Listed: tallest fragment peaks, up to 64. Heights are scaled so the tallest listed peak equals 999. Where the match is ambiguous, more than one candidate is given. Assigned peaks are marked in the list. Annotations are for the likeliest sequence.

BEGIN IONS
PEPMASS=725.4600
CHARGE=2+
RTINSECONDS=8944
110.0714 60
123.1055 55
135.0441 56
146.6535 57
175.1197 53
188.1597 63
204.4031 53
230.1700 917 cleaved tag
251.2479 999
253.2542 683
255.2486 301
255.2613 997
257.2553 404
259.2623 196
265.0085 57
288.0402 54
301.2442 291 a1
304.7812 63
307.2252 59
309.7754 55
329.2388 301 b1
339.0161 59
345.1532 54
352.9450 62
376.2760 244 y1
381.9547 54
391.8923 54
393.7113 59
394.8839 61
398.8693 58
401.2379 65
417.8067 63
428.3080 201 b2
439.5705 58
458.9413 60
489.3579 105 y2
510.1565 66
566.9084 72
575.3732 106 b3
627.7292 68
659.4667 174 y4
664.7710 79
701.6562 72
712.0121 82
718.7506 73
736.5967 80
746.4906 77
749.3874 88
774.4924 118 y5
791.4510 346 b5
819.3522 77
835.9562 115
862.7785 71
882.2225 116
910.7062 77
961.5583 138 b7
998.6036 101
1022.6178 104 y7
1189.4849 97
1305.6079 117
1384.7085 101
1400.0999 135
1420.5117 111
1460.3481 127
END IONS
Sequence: (+229.16)-VVFTDLGIK(+229.16) (0.99)
Mods: a TMT 6/10/11-plex tag on the N-terminus and a TMT 6/10/11-plex tag on K9
Elemental formula: C63[13C]8H118N12[15N]2O17
Mass error: +3.2 ppm
Explained intensity: 30%
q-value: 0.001
From protein: Dedicator of cytokinesis protein 1 (MGAL_10B048457, A0A8B6GAC5)
Residues: 286-294
Order not fixed by the main ion series: L6-G7

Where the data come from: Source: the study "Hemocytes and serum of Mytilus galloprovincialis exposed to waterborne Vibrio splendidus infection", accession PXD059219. This one is from Mytilus galloprovincialis. Mediterranean mussels were challenged with waterborne Vibrio splendidus for 24 hours and hemolymph proteomes were compared with unchallenged controls. Hemocytes and serum were analysed separately, each as a TMT 10-plex of 5 control and 5 infected pools, fractionated into 8 high-pH fractions. Conditions of this sample: run type: fraction series; material: hemocytes; tmt mix: 5 control and 5 Vibrio splendidus infected pools; fraction: high pH fraction 7. The protease here was trypsin. MS used: LTQ Orbitrap Elite.